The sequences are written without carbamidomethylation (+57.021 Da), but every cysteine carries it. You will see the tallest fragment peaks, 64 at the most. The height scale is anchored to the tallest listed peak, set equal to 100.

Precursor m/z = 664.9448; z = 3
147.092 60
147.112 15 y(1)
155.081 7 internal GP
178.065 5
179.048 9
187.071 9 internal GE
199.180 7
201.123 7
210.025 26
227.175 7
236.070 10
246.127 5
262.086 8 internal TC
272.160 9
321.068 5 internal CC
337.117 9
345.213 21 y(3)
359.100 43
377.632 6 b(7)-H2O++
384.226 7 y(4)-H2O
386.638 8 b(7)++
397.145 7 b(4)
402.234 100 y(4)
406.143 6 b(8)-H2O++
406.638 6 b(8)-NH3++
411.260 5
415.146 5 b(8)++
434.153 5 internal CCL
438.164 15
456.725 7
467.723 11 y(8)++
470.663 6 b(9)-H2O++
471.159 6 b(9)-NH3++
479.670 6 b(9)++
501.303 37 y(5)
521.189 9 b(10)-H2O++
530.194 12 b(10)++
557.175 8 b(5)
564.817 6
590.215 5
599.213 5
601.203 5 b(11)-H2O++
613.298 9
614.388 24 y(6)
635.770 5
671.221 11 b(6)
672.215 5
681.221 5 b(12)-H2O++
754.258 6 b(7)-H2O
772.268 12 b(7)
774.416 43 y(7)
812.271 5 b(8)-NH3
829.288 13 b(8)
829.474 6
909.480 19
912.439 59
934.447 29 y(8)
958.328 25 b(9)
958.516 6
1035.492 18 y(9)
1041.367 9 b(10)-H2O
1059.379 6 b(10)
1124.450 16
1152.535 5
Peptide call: DGSHCNTGETCCLVGPTK
Confidence: 99%
Also possible: n/a
Modified residues: only the fixed ones; Chemical formula: C77H125N25O31S3; Theoretical neutral mass: 1991.8135 Da; Precursor mass error: -0.5 ppm; Intensity explained: 59%; Cleavages seen: 13 of 17; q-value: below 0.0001; Source protein: Granulins domain-containing protein (NEMVEDRAFT_v1g223674, A7T870); Location: 88-105; Species: Nematostella vectensis; Measured neutral mass: 1991.813 Da; Residues whose order the peaks leave open: D1-H4, P16-T17

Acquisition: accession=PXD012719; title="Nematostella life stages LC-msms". The biological source of the sample is Nematostella vectensis. Digestion enzyme: trypsin. Instrument used: Q Exactive. Fragmentation used: HCD.